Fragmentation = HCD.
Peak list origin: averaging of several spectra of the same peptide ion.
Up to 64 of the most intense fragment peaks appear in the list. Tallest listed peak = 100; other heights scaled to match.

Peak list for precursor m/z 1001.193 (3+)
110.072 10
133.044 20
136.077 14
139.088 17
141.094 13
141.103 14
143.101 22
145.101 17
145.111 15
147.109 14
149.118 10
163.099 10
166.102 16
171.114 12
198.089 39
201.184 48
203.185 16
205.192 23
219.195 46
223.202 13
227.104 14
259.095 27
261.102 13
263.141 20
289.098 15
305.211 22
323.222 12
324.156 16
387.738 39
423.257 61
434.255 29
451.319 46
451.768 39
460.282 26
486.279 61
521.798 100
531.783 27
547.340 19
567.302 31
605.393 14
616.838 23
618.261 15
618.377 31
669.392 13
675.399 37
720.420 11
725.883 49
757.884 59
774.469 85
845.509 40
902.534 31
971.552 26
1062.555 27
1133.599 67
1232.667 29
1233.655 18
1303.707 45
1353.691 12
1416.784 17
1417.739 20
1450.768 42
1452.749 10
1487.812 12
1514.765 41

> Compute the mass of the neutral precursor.
Using (m/z − 1.00728) × 3, the mass is 3000.557 Da.

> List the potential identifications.
[iTRAQ8plex]-ELAGVAGC[Carbamidomethyl]AVAIAPPEMYIDM[Oxidation]AK[iTRAQ8plex], 95%

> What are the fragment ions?
451.32 (y1 +K[iTRAQ8plex]) | 669.39 (y3 +M[Oxidation]A) | 1514.77 (y10) | 757.88 (y10(2+)) | 434.26 (b1 +[iTRAQ8plex]-E) | 547.34 (b2 +L) | 618.38 (b3 +A) | 675.40 (b4 +G) | 774.47 (b5 +V) | 845.51 (b6 +A) | 902.53 (b7 +G) | 1062.56 (b8 +C[Carbamidomethyl]) | 1133.60 (b9 +A) | 1232.67 (b10 +V) | 1303.71 (b11 +A) | 1416.78 (b12 +I) | 1487.81 (b13 +A) | 605.39 (y3-64) | 720.42 (y4-64) | 1353.69 (y9-64) | 1450.77 (y10-64) | 725.88 (y10-64(2+)) | 171.11 (int. VA) | 227.10 (int. PE) | 289.10 (int. AGC[Carbamidomethyl]) | 324.16 (int. PPE) | 618.26 (int. PPEMY) | 133.04 (immonium C(cam)) | 136.08 (immonium Y) | 305.21 (cleaved tag) | 1233.66 (b10 iso1)

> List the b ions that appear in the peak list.
b1, b2, b3, b4, b5, b6, b7, b8, b9, b10, b11, b12 and b13.